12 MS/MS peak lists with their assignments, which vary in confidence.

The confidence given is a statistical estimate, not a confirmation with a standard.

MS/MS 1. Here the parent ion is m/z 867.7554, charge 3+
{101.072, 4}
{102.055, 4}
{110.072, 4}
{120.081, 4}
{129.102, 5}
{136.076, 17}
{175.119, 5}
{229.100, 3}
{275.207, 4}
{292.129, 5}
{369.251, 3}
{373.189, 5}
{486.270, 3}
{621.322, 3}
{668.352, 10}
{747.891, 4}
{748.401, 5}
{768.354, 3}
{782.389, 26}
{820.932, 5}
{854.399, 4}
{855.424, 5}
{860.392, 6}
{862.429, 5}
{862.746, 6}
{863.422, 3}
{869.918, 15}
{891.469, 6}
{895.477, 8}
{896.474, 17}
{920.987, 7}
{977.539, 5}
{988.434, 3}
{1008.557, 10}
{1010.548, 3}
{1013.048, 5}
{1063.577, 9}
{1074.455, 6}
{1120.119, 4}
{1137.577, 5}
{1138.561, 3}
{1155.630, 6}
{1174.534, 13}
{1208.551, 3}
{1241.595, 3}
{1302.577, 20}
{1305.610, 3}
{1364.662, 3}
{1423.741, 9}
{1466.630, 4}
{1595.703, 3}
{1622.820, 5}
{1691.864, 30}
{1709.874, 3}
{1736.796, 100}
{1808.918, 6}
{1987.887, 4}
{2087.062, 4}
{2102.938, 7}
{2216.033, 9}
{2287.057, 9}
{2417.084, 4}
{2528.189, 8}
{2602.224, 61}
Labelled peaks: 101.072 immonium Q; 102.055 immonium E; 110.072 immonium H; 136.076 immonium Y; 175.119 y1; 668.352 y6; 782.389 y7; 895.477 y8; 1008.557 y9; 1074.455 b9; 1302.577 b11
Peptide matches: {"C[Carbamidomethyl]ERPLQ[Ammonia-loss]GYSVEYQLLNGGELHR": "35%"}

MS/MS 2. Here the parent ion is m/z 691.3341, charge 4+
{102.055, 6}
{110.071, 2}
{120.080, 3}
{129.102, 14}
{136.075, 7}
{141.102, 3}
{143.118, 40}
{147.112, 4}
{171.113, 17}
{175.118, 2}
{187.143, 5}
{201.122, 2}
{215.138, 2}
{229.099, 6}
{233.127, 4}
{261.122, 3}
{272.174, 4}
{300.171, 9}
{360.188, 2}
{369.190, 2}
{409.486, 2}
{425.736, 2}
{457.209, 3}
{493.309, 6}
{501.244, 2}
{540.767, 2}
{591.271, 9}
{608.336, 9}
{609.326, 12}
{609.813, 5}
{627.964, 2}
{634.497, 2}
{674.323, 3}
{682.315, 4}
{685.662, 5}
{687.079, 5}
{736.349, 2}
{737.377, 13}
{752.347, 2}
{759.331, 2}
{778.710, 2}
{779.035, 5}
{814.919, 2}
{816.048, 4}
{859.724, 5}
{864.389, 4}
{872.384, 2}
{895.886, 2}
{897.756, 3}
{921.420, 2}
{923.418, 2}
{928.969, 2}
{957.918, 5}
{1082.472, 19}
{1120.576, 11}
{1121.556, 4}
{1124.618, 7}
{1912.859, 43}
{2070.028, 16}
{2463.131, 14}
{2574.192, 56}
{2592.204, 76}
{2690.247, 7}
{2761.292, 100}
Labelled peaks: 102.055 immonium E; 110.071 immonium H; 120.080 immonium F; 129.102 y1-H2O; 143.118 a2; 147.112 y1; 171.113 b2; 201.122 y2-NH3; 360.188 y6-H2O²⁺; 369.190 y6²⁺; 425.736 y7²⁺; 493.309 y4; 608.336 y5; 687.079 p-NH3⁴⁺; 737.377 y6; 752.347 y13²⁺; 778.710 y19³⁺; 897.756 y22³⁺; 1912.859 b16; 2463.131 y20; 2574.192 y21-H2O; 2592.204 y21
Peptide matches: {"AVEEKIEW[Dioxidation]LESHQDADIEDFKAK": "30%"}

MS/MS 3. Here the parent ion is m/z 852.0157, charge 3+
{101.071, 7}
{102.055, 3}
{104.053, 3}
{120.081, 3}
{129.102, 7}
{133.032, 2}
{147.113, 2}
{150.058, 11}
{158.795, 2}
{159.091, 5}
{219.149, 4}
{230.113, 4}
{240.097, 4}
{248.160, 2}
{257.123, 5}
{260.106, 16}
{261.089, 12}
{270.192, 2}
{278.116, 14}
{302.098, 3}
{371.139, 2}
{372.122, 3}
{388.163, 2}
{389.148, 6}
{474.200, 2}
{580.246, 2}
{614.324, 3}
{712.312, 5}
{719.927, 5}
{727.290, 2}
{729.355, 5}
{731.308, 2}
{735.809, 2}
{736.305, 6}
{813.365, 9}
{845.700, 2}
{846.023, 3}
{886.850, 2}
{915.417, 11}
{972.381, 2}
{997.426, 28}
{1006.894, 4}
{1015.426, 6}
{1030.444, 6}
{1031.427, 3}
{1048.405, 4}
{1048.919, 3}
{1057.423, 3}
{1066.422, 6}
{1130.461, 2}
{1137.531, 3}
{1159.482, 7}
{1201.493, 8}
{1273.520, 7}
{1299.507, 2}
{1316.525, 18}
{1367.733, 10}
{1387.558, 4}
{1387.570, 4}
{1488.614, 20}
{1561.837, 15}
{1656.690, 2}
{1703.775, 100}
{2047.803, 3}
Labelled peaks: 101.071 immonium Q; 102.055 immonium E; 104.053 immonium M; 150.058 y1; 159.091 immonium W; 260.106 y2-H2O; 261.089 y2-NH3; 270.192 b2; 278.116 y2; 302.098 int(DGE); 388.163 y3-H2O; 389.148 y3-NH3; 580.246 b10²⁺; 614.324 b5; 729.355 b6; 735.809 b13-H2O²⁺; 736.305 b13-NH3²⁺; 846.023 p-H2O³⁺; 886.850 b15-NH3²⁺; 915.417 b8; 972.381 b17-NH3²⁺; 1030.444 b9; 1048.405 y9-H2O; 1066.422 y9; 1130.461 b20-NH3²⁺; 1159.482 b10; 1273.520 b11; 1387.570 b12; 1488.614 b13; 1656.690 b14-H2O; 2047.803 b18
Peptide matches: {"LRTQDDGEDENNTWN[Deamidated]GNSTQQM": "75%", "LRTQDDGEDENNTWNGN[Deamidated]STQQM": "15%"}

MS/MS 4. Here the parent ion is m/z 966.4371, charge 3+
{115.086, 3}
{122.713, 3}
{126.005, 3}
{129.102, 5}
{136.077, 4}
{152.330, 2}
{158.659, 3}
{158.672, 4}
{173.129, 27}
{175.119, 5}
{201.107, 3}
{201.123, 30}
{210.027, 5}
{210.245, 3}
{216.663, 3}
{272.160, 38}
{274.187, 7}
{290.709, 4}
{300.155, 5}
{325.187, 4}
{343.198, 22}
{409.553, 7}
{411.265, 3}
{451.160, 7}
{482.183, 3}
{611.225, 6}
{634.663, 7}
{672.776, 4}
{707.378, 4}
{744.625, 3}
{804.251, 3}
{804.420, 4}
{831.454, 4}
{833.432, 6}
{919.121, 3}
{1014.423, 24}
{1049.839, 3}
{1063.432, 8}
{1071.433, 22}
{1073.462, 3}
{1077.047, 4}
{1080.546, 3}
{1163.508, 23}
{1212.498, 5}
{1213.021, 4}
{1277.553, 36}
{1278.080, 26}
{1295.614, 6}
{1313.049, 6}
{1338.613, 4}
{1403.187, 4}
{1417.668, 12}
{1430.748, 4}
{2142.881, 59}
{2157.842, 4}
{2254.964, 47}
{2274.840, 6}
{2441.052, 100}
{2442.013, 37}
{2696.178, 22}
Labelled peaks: 136.077 immonium Y; 173.129 a2; 175.119 y1; 201.123 b2; 272.160 b3; 274.187 y2; 300.155 int(ALD); 325.187 b4-H2O; 343.198 b4; 1014.423 y16²⁺; 1071.433 y17²⁺; 1080.546 y8; 1163.508 y19²⁺; 1212.498 y20-NH3²⁺; 1277.553 y21²⁺; 1338.613 y10; 2254.964 y18; 2441.052 y20; 2696.178 y23
Peptide matches: {"SLAALDALNTDDENDEEEYEAWKVR at M+1": "70%"}

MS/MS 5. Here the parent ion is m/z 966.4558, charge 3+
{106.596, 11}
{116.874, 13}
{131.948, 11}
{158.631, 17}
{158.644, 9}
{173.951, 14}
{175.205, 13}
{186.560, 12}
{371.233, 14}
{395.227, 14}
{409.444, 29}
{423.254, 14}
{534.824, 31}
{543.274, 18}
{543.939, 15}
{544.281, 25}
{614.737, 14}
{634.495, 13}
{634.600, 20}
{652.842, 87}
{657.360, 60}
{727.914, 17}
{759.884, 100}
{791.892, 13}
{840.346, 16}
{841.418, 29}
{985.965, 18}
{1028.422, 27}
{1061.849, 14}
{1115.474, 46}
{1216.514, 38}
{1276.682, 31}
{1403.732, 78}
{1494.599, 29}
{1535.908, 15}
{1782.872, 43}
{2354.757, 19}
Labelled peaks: 371.233 y3; 652.842 b13²⁺; 759.884 b15²⁺; 840.346 y8; 841.418 b16²⁺; 985.965 y20-H3PO4²⁺; 1028.422 y10; 1115.474 y11; 1216.514 y12; 1403.732 b14; 1494.599 y14; 1782.872 b17
Peptide matches: {"RKVTGTEGSSSTLVDYTSTSSTGGS[Phospho]PVR": "70%", "RKVTGTEGSSSTLVDYTSTSS[Phospho]TGGSPVR": "10%", "RKVTGTEGSSSTLVDYTSTSST[Phospho]GGSPVR": "5%"}

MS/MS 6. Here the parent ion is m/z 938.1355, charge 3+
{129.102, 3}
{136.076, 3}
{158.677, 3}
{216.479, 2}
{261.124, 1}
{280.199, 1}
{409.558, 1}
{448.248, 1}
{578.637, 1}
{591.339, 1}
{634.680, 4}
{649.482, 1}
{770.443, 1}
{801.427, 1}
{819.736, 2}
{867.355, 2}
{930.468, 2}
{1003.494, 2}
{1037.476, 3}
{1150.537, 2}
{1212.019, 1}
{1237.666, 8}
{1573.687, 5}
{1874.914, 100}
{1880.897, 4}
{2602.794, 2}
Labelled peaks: 136.076 immonium Y; 448.248 y4; 770.443 b8; 867.355 y8; 930.468 b9; 1037.476 y10; 1150.537 y11; 1237.666 b12; 1573.687 y14; 1880.897 y17
Peptide matches: {"RAATSVAIC[Carbamidomethyl]PPIPYYLAVGC[Carbamidomethyl]SDSSVR at M+2": "90%"}
Modifications: carbamidomethylation on C9 and carbamidomethylation on C20 | Residues whose order the peaks leave open: R1-I8, P10-I12, P13-Y15, A17-V18, G19-D22, S23-R26

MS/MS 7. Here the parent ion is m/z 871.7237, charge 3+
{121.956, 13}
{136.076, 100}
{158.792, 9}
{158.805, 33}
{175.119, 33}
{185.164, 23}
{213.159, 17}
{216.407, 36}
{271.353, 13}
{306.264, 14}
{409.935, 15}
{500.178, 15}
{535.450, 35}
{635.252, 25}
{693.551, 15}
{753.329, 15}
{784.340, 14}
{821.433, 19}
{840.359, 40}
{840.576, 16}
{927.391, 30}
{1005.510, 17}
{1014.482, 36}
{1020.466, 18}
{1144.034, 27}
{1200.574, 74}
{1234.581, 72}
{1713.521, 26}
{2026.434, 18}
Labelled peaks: 136.076 immonium Y; 175.119 y1; 185.164 int(LV-CO); 213.159 int(LV); 635.252 y6-NH3; 753.329 y7; 840.359 y8; 927.391 y9; 1014.482 y21-H3PO4²⁺; 1234.581 b13
Peptide matches: {"VTGTEGSSSTLVDYTSTSSTGGS[Phospho]PVR": "85%", "VTGTEGSSSTLVDYTSTSST[Phospho]GGSPVR": "5%"}
Modifications: phosphorylation on S23 | Residues whose order the peaks leave open: V1-D13, Y14-T17, T20-V25

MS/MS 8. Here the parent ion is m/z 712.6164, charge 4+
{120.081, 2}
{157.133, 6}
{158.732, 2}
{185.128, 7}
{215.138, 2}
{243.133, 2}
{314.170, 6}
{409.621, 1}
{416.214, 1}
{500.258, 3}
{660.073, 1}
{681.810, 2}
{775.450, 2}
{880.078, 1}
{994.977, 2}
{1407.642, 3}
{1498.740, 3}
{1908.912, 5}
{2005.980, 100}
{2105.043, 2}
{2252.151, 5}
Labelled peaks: 120.081 immonium F; 157.133 a2; 185.128 b2; 215.138 int(LE-CO); 243.133 int(LE); 314.170 b3; 994.977 y16-NH3²⁺; 1908.912 y15; 2005.980 y16; 2105.043 y17
Peptide matches: {"ALELSGTAVPPDLEKLW[Dioxidation]SDFKDQQK": "30%"}

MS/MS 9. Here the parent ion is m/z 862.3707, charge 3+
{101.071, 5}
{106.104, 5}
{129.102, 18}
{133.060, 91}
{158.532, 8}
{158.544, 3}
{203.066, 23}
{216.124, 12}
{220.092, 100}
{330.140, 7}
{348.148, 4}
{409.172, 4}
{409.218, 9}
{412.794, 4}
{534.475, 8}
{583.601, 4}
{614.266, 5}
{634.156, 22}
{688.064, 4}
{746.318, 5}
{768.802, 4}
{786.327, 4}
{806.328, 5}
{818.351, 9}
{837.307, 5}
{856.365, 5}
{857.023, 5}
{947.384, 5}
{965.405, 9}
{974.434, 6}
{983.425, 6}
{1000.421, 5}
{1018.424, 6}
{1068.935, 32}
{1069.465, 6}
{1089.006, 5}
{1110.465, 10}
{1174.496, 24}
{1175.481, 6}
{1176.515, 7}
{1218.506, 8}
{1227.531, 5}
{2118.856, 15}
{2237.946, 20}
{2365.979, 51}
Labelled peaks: 101.071 immonium Q; 133.060 y1; 203.066 y2-NH3; 220.092 y2; 330.140 y3-H2O; 348.148 y3; 786.327 b7-H2O; 837.307 y8; 856.365 p-H2O³⁺; 947.384 y18-NH3²⁺; 965.405 y9; 974.434 b18-NH3²⁺; 1000.421 b9-H2O; 1018.424 b9; 1068.935 b20²⁺; 1110.465 b21-H2O²⁺; 1174.496 b22-H2O²⁺; 1176.515 b11; 1218.506 b23-NH3²⁺; 2118.856 b20-H2O; 2237.946 b21; 2365.979 b22
Peptide matches: {"ESDTKNEVN[Deamidated]GTSEDIKSEGDTQSN": "85%"}
Modifications: deamidation on N9 | Residues whose order the peaks leave open: E1-N9, G10-T11, S12-I15, S17-D20

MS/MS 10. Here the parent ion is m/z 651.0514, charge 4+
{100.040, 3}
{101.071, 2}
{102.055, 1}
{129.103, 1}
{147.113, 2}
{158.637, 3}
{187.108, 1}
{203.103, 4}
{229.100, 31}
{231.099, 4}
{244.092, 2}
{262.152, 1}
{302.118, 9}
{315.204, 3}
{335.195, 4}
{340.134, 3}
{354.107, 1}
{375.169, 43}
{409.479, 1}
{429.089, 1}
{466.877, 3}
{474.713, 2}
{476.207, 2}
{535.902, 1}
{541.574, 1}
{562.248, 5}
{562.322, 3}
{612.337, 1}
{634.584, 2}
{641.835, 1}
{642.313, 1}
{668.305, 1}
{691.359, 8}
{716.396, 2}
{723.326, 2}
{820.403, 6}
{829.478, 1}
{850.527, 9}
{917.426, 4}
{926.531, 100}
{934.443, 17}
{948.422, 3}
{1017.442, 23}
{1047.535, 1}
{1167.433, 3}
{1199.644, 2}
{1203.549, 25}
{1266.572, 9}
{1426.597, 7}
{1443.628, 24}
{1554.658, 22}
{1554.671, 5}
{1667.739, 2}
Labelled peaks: 101.071 immonium Q; 102.055 immonium E; 129.103 y1-H2O; 147.113 y1; 203.103 a2; 231.099 b2; 335.195 y3; 476.207 b12³⁺; 562.322 y5; 668.305 y11²⁺; 691.359 y6; 820.403 y7; 917.426 y8-NH3; 934.443 y8; 1047.535 y9; 1266.572 b11; 1426.597 b12; 1554.658 b13; 1667.739 b14
Peptide matches: {"TEENKIQHN[Deamidated]GNC[Carbamidomethyl]QLNEENLSTK": "60%", "TEENKIQHNGN[Deamidated]C[Carbamidomethyl]QLNEENLSTK": "15%", "TEEN[Deamidated]KIQHNGNC[Carbamidomethyl]QLNEENLSTK": "10%"}

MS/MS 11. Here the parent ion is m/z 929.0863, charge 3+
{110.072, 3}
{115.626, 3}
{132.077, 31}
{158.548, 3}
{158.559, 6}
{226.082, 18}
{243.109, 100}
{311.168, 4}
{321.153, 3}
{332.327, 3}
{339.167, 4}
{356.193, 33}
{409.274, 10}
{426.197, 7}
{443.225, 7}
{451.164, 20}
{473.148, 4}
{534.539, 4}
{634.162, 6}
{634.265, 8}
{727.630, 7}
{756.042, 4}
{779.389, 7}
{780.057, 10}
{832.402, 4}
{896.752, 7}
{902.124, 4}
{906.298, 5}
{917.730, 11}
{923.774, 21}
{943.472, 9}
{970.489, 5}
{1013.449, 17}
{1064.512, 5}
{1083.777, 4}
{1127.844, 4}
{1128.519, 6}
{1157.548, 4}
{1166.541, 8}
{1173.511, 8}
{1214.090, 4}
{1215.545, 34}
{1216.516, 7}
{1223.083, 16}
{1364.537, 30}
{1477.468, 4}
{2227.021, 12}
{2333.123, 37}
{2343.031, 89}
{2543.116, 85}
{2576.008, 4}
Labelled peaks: 110.072 immonium H; 226.082 b2-NH3; 243.109 b2; 339.167 b3-NH3; 356.193 b3; 426.197 b4-NH3; 443.225 b4; 1013.449 y10; 1166.541 y23-H3PO4²⁺; 1215.545 y23²⁺; 1223.083 y24-H3PO4²⁺; 1364.537 y13; 2343.031 y22
Peptide matches: {"NQLSPVNIHPSYAPSS[Phospho]PSSSNSGSYK": "45%", "NQLSPVNIHPSYAPS[Phospho]SPSSSNSGSYK": "10%"}

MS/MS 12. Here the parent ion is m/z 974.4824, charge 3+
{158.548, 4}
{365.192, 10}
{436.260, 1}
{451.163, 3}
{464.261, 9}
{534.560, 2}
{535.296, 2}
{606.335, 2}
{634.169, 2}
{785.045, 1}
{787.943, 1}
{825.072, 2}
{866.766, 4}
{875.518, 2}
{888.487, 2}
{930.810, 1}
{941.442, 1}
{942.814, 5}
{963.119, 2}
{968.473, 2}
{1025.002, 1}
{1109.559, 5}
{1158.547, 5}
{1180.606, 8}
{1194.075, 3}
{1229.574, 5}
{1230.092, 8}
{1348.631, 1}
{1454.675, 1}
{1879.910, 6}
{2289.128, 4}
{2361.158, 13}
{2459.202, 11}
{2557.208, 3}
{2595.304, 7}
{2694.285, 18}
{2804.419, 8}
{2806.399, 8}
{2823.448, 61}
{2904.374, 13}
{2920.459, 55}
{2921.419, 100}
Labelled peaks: 365.192 b3; 464.261 b4; 535.296 b5; 606.335 b6; 875.518 b9; 968.473 p-H2O³⁺; 1109.559 y21-H3PO4²⁺; 1158.547 y21²⁺; 1180.606 y23-H3PO4²⁺; 1194.075 y22²⁺; 1229.574 y23²⁺; 1454.675 y13; 1879.910 y17; 2289.128 y22-H3PO4; 2557.208 y24; 2694.285 y25; 2921.419 p
Peptide matches: {"LNHVAAGLVS[Phospho]PSLKSDTSSKEIEEAMK": "70%", "LNHVAAGLVSPS[Phospho]LKSDTSSKEIEEAMK": "5%"}

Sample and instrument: The sample derives from Homo sapiens. enzyme=trypsin. Data acquired on Q Exactive Plus. Peaks come from MaxQuant's processed lists, in which most multiply charged fragments are given as 1+.